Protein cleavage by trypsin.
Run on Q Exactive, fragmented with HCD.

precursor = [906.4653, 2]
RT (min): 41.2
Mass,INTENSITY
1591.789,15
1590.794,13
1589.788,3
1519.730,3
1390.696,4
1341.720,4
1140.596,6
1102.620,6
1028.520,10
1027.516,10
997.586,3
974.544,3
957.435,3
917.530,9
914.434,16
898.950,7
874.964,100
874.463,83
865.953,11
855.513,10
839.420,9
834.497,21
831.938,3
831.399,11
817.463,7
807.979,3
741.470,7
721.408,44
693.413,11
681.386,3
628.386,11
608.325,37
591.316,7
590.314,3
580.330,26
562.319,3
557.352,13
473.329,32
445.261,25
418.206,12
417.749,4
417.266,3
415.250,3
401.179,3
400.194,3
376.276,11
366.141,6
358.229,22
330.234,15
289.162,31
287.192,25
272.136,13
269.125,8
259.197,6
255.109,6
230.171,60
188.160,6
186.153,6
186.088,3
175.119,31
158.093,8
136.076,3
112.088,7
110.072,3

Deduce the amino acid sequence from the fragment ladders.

The precursor at m/z 906.4653, charge 2+, has a neutral mass of 1810.916 Da.

Here is the y series, read from the C-terminus and starting from water plus a proton (19.018):
y1 175.119: +156.101 = R
y2 289.162: +114.043 = N
y3 418.206: +129.044 = E
y 831.399: +413.193 = a stretch of undetermined residues
Going from the last y ion to the whole peptide (MH+): 980.52 = a stretch of undetermined residues

From a start of one proton (1.007), the b ions read from the N-terminal end:
b1 287.192: +286.185 = G with the terminal +229.16
b2 358.229: +71.037 = A
b3 445.261: +87.032 = S
b4 608.325: +163.064 = Y
b5 721.408: +113.083 = L/I
b6 834.497: +113.089 = L/I

The complement of y 831.399 lies 147.03 from b 834.497: M(+15.99)

These steps get as far as (+229.16)-GASYLLM(+15.99)<413.193>ENR, leaving the gaps open. L stands for leucine or isoleucine, which have the same mass.

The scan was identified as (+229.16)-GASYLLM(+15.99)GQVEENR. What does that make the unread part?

413.193: GQVE, 413.191 by calculation
Total: 1810.909 Da calculated, 1810.916 Da from the precursor.

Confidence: 99%
Fragment assignments: 112.088 = immonium R-NH3; 136.076 = immonium Y; 158.093 = y1-NH3; 175.119 = y1; 230.171 = cleaved tag; 259.197 = a1; 272.136 = y2-NH3; 287.192 = b1; 289.162 = y2; 330.234 = a2; 358.229 = b2; 400.194 = y3-H2O; 401.179 = y3-NH3; 417.266 = a3; 418.206 = y3; 445.261 = b3; 580.330 = a4; 590.314 = b4-H2O; 608.325 = b4; 693.413 = a5; 721.408 = b5; 831.399 = y7; 834.497 = b6; 874.463 = precursor-CH4SO^2; 874.964 = precursor-CH4SO^2 isotope; 914.434 = y8-CH4SO; 917.530 = b7-CH4SO; 1027.516 = y9-CH4SO; 1028.520 = y9-CH4SO isotope; 1140.596 = y10-CH4SO; 1390.696 = y12-CH4SO